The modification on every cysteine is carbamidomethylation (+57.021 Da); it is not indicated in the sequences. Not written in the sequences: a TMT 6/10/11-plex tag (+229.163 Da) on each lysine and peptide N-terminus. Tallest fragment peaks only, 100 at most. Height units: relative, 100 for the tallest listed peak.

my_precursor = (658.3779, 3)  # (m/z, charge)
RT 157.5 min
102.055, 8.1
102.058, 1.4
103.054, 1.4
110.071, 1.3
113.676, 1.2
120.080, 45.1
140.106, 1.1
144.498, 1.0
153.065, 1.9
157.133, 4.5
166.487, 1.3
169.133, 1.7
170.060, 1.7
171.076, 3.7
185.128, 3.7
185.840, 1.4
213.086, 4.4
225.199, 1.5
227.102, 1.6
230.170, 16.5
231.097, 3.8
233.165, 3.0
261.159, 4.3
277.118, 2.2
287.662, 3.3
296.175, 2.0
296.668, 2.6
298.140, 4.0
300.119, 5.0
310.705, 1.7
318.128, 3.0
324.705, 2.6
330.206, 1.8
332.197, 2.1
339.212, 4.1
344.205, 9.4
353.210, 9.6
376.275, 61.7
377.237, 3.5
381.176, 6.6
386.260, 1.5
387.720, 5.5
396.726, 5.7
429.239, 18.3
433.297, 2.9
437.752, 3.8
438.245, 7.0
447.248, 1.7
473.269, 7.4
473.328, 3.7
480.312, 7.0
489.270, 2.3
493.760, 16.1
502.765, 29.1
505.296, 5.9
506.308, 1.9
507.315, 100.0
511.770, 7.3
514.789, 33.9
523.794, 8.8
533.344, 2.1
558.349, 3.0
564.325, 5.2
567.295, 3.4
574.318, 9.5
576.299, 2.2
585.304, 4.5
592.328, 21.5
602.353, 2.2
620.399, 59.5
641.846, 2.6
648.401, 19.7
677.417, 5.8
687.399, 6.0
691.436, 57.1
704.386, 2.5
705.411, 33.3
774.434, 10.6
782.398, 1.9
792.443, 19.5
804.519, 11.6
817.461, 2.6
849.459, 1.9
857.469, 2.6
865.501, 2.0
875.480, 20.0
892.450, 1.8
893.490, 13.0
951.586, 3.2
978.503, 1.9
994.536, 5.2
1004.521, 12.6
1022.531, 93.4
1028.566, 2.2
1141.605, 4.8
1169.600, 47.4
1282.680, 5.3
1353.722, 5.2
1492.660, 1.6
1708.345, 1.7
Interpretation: FQSISTEFLALMK [very strong]
Mods: only the fixed ones
Mass error: +0.5 ppm
Bonds covered: 12 of 12
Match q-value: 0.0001
From protein: AAA+ ATPase domain-containing protein (DYNC1H1, A0ABI7XU61)
Neutral mass: 1972.112 Da
Labelled peaks:
102.055: imm. E
120.080: imm. F
157.133: int LA-CO
185.128: int LA
213.086: int TE-H2O
230.170: intact tag
231.097: int TE
233.165: int FL-CO
261.159: int FL
277.118: int EF
300.119: int STE-H2O
310.705: y3++
318.128: int STE
332.197: int FLA
376.275: y1
377.237: b1
505.296: b2
507.315: y2
574.318: b3-H2O
592.328: b3
620.399: y3
677.417: a4
687.399: b4-H2O
691.436: y4
705.411: b4
774.434: b5-H2O
792.443: b5
804.519: y5
865.501: a6
875.480: b6-H2O
893.490: b6
951.586: y6
994.536: a7
1004.521: b7-H2O
1022.531: b7
1141.605: a8
1169.600: b8
1282.680: b9
1353.722: b10

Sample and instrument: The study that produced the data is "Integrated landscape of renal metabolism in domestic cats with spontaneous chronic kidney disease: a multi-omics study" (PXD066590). In terms of species, the sample is from Felis catus. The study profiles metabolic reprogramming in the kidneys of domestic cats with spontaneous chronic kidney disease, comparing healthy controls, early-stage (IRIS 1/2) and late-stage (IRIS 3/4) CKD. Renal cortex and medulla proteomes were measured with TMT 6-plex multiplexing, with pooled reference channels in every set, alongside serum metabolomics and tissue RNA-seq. Sample conditions: material: kidney medulla. Enzyme used for proteolysis: trypsin. Instrument of acquisition: Orbitrap Fusion Lumos.